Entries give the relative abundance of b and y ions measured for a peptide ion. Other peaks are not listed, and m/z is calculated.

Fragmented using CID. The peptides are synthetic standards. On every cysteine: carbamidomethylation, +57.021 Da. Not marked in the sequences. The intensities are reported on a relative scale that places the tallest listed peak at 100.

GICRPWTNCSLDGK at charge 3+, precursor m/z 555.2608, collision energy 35
171.11; 2 "b2"
204.13; 2 "y2"
331.14; 1 "b3"
385.69; 1 "b6²⁺"
397.18; 2 "y7²⁺"
436.22; 4 "b7²⁺"
447.70; 2 "y8²⁺"
487.24; 2 "b4"
493.24; 5 "b8²⁺"
519.28; 5 "y5"
540.74; 1 "y9²⁺"
573.25; 2 "b9²⁺"
589.27; 2 "y10²⁺"
616.77; 1 "b10²⁺"
667.32; 10 "y11²⁺"
679.31; 4 "y6"
730.82; 7 "b12²⁺"
747.33; 100 "y12²⁺"
759.33; 2 "b13²⁺"
770.38; 1 "b6"
793.35; 3 "y7"

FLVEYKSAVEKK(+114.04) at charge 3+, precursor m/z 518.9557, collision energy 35
261.16; 20 "y1"
309.18; 1 "y4²⁺"
360.23; 3 "b3"
388.22; 1 "y6²⁺"
389.25; 1 "y2"
390.72; 1 "b6²⁺"
452.27; 2 "y7²⁺"
469.75; 1 "b8²⁺"
489.27; 2 "b4"
533.80; 9 "y8²⁺"
598.32; 25 "y9²⁺"
617.36; 3 "y4"
647.86; 100 "b11²⁺"
652.33; 1 "b5"
704.40; 8 "y11²⁺"
775.43; 1 "y6"

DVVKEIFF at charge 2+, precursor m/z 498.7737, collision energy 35
166.09; 34 "y1"
215.10; 35 "b2"
313.15; 42 "y2"
314.17; 17 "b3"
342.70; 2 "b6²⁺"
391.73; 2 "y6²⁺"
416.23; 5 "b7²⁺"
426.24; 4 "y3"
441.26; 2 "y7²⁺"
442.27; 4 "b4"
555.28; 3 "y4"
571.31; 3 "b5"
683.38; 28 "y5"
684.39; 54 "b6"
782.44; 94 "y6"
831.46; 100 "b7"

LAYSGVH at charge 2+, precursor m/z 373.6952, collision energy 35
156.08; 1 "y1"
185.13; 38 "b2"
281.63; 5 "y5²⁺"
312.17; 4 "y3"
348.19; 4 "b3"
399.20; 12 "y4"
435.22; 2 "b4"
562.26; 100 "y5"
633.30; 10 "y6"

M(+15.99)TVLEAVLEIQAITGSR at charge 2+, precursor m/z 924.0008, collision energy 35
319.17; 24 "y3"
348.16; 6 "b3"
420.22; 65 "y4"
533.30; 35 "y5"
544.31; 18 "y10²⁺"
590.29; 6 "b5"
604.34; 76 "y6"
661.32; 12 "b6"
732.40; 88 "y7"
760.39; 29 "b7"
845.48; 71 "y8"
873.48; 35 "b8"
974.53; 94 "y9"
1002.52; 41 "b9"
1087.61; 100 "y10"
1115.60; 53 "b10"
1186.68; 35 "y11"
1243.66; 29 "b11"
1257.72; 29 "y12"
1314.70; 29 "b12"
1386.76; 18 "y13"
1427.78; 35 "b13"
1499.84; 18 "y14"
1528.83; 29 "b14"

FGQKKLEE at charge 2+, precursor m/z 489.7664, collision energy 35
148.06; 5 "y1"
205.10; 8 "b2"
277.10; 3 "y2"
333.16; 8 "b3"
351.72; 7 "b6²⁺"
387.72; 5 "y6²⁺"
390.19; 3 "y3"
416.24; 100 "b7²⁺"
461.25; 4 "b4"
518.28; 14 "y4"
589.35; 9 "b5"
646.38; 21 "y5"
702.43; 18 "b6"
774.44; 3 "y6"
831.47; 17 "b7"

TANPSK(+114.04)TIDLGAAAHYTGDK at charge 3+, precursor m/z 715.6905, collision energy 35
287.14; 4 "b3"
357.18; 2 "b6²⁺"
360.67; 4 "y6²⁺"
396.19; 2 "y7²⁺"
420.21; 4 "y4"
431.71; 4 "y8²⁺"
467.22; 4 "y9²⁺"
471.22; 2 "b5"
495.74; 8 "y10²⁺"
552.28; 23 "y11²⁺"
578.30; 2 "b10²⁺"
583.27; 12 "y5"
606.81; 2 "b11²⁺"
609.79; 6 "y12²⁺"
642.33; 8 "b12²⁺"
666.33; 8 "y13²⁺"
677.85; 35 "b13²⁺"
720.33; 4 "y6"
781.90; 2 "b15²⁺"
791.37; 13 "y7"
814.41; 2 "b7"
837.93; 10 "y15²⁺"
862.41; 13 "y8"
863.43; 6 "b16²⁺"
881.44; 15 "y16²⁺"
913.96; 8 "b17²⁺"
927.49; 2 "b8"
929.97; 100 "y17²⁺"
933.44; 6 "y9"
942.47; 2 "b18²⁺"
986.99; 27 "y18²⁺"
990.46; 12 "y10"
999.98; 6 "b19²⁺"
1042.52; 4 "b9"
1103.55; 6 "y11"
1218.57; 4 "y12"